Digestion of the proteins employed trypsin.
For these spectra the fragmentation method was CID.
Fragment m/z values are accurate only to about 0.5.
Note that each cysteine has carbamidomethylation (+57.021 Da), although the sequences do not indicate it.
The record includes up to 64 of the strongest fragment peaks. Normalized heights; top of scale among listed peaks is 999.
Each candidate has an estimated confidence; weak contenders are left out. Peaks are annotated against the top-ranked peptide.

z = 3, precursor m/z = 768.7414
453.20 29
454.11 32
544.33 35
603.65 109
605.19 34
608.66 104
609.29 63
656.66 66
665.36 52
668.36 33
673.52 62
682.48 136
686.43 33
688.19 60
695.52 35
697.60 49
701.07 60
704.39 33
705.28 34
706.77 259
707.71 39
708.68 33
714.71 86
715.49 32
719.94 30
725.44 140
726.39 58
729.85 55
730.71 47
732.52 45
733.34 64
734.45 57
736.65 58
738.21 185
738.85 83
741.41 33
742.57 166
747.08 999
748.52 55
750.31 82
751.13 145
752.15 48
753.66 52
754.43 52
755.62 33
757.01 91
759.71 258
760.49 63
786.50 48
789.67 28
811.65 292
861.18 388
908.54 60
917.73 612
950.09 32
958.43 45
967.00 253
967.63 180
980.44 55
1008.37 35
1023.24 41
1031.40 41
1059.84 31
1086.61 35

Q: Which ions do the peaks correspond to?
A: y7 = 786.50; y11(2+) = 603.65; y14(2+) +YHD = 811.65; y15(2+) +V = 861.18; y16(2+) +L = 917.73; y17(2+) +V = 967.00; y19(3+) +GQ = 706.77; b14(2+) = 759.71; b14-H2O(2+) = 751.13

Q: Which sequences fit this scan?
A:
  ADGQVLVYHDIIGHGVERTPK (very strong)